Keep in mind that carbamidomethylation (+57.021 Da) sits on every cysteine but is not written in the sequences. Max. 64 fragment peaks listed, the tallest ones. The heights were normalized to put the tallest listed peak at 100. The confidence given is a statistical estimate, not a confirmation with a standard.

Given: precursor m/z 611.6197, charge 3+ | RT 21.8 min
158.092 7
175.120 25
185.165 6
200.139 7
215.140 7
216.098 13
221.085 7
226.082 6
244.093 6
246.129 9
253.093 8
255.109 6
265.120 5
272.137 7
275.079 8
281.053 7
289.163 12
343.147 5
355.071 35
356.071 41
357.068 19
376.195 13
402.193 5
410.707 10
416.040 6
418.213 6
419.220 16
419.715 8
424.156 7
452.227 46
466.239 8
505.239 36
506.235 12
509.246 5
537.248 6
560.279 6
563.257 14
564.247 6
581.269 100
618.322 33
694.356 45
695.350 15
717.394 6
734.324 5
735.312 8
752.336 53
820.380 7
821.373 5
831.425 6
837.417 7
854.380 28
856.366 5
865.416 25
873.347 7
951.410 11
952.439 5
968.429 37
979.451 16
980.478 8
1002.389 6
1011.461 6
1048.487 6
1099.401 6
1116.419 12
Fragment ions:
y1-NH3	158.092
y1	175.120
b2	216.098
int. HD	253.093
y2-NH3	272.137
int. NC	275.079
y2	289.163
int. HDNG	424.156
y3	452.227
b4	466.239
b5-H2O	563.257
b5-NH3	564.247
b5	581.269
y5	694.356
b7-H2O	734.324
b7-NH3	735.312
b7	752.336
a8	837.417
y6	854.380
b8	865.416
y7-NH3	951.410
y7	968.429
b9	979.451
Proposed peptide: TNIHDNGINCLEYNR (prob. 99%)
Modified residues: only the fixed ones; Mass error: +5.5 ppm; Matched intensity: 54%; Bond coverage: 10 of 14; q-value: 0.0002; Precursor neutral mass: 1831.837 Da

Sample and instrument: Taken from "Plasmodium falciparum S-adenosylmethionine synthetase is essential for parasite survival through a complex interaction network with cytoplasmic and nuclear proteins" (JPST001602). Recorded for this sample: organism: Plasmodium falciparum; strain: NF54; extract: streptavidin pull-down of biotinylated proteins; method: nanoLC-MS/MS Orbitrap Exploris 480 DDA positive mode. Proteins were digested with trypsin. The fragmentation method was HCD.